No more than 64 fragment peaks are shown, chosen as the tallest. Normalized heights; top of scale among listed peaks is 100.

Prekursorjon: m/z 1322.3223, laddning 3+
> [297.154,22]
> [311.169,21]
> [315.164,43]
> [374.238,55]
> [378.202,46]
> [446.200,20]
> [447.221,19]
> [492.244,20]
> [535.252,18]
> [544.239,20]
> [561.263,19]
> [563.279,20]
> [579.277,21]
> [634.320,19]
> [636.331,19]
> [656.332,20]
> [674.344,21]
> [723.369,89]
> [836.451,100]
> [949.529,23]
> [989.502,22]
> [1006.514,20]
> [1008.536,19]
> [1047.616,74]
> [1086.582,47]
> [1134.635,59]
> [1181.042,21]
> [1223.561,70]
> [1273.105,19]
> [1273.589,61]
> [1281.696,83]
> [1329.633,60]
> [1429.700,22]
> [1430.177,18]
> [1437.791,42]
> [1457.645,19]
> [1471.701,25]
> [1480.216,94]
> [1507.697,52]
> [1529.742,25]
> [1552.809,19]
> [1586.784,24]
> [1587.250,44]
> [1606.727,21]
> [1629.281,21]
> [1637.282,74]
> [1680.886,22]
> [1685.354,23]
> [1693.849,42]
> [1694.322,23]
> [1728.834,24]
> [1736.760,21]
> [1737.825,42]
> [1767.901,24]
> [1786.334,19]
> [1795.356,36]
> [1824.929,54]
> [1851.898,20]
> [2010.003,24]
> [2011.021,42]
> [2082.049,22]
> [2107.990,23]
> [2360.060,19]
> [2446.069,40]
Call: TYLNSLTNVTSIIVSHDSGLLNDC[Carbamidomethyl]C[Carbamidomethyl]THILSFDNLK
Reliability: 0.99
Chemical formula: C171H274N46O58S2; Calculated monoisotopic mass: 3963.9347 Da; Error: +2.6 ppm; Share of listed intensity explained: 53%; Cleavages seen: 20 of 34; From protein: ABC transporter domain-containing protein (PHATRDRAFT_27838, B7G0T6); Residues: 571-605; Protein's organism: Phaeodactylum tricornutum; Stretches of unproven order: T1-L3, S11-I12, S15-L21, N22-D23, C25-T26, F31-D32, N33-K35
Labelled peaks:
| m/z | ion |
|---|---|
| 297.154 | int(LNS-H2O) |
| 315.164 | int(LNS) |
| 374.238 | y3 |
| 378.202 | b3 |
| 492.244 | b4 |
| 561.263 | b5-H2O |
| 579.277 | b5 |
| 636.331 | y5 |
| 674.344 | y11++ |
| 723.369 | y6 |
| 836.451 | y7 |
| 949.529 | y8 |
| 989.502 | b9-NH3 |
| 1006.514 | b9 |
| 1086.582 | y9 |
| 1223.561 | y21++ |
| 1273.105 | y22++ |
| 1329.633 | y23++ |
| 1429.700 | y25++ |
| 1471.701 | y26-NH3++ |
| 1480.216 | y26++ |
| 1507.697 | y12 |
| 1529.742 | y27++ |
| 1586.784 | y28++ |
| 1637.282 | y29++ |
| 1685.354 | y30-NH3++ |
| 1693.849 | y30++ |
| 1728.834 | y31-NH3++ |
| 1736.760 | y14 |
| 2446.069 | y21 |

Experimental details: Organism of origin: Phaeodactylum tricornutum. The study follows the in vivo localisation of fluorescently tagged iron starvation induced proteins in the diatom Phaeodactylum tricornutum under different iron sources and iron status. A global proteomic analysis compared iron-deficient cells with iron-deficient cells exposed to the siderophore-analogue gallium-desferrichrome (Ga(III)-DFCH) to identify cellular responses to siderophores. The sample: material: cells. enzyme=trypsin. For these measurements the instrument was Q Exactive Plus.